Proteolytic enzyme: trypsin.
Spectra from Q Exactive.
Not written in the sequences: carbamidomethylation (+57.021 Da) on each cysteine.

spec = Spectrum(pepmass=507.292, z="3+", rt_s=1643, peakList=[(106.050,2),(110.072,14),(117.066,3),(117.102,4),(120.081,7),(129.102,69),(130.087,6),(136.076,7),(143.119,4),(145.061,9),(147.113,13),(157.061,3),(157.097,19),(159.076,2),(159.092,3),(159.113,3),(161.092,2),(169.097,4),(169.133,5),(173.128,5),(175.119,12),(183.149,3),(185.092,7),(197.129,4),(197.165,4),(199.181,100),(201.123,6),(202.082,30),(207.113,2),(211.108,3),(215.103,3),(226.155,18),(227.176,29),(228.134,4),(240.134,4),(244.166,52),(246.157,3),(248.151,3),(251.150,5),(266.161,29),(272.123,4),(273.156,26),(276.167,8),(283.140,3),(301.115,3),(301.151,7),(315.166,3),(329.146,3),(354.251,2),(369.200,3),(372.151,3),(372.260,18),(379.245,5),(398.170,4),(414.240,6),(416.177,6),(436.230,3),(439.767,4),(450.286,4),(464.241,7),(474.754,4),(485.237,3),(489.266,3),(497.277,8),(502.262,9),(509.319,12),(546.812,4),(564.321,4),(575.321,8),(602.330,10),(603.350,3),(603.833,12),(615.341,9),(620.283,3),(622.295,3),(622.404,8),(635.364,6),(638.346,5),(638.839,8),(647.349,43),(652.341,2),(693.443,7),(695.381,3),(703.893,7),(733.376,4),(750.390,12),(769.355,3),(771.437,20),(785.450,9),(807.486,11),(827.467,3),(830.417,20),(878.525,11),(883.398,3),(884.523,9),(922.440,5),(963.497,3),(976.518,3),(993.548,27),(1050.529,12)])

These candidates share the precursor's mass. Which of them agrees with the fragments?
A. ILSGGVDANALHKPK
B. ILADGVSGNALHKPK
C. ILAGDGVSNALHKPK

Answer: A
Matched ions (b and y): 17 for A, 10 for B and 10 for C.

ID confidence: confident, 99%
Peak assignments: 110.07 is immonium H, 117.07 is internal SG-CO, 129.10 is y1-H2O, 130.09 is y1-NH3, 145.06 is internal SG, 147.11 is y1, 157.10 is internal GV, 173.13 is internal LS-CO, 199.18 is a2, 201.12 is internal LS, 202.08 is internal SGG, 215.10 is internal VD, 226.16 is y2-H2O, 227.18 is b2, 244.17 is y2, 251.15 is internal LH, 266.16 is internal HK, 272.12 is internal GVD, 301.12 is internal DAN, 301.15 is internal SGGV, 315.17 is internal LSGG, 329.15 is internal GGVD, 354.25 is y3-H2O, 372.15 is internal DANA, 372.26 is y3, 379.25 is internal LHK, 436.23 is internal NALH, 439.77 is y8 2+, 450.29 is internal ALHK, 497.28 is y9 2+, 509.32 is y4, 546.81 is y10 2+, 575.32 is y11 2+, 603.83 is y12 2+, 622.40 is y5, 638.35 is y13-H2O 2+, 638.84 is y13-NH3 2+, 647.35 is y13 2+, 693.44 is y6, 703.89 is y14 2+, 807.49 is y7, 878.53 is y8, 976.52 is y9-NH3, 993.55 is y9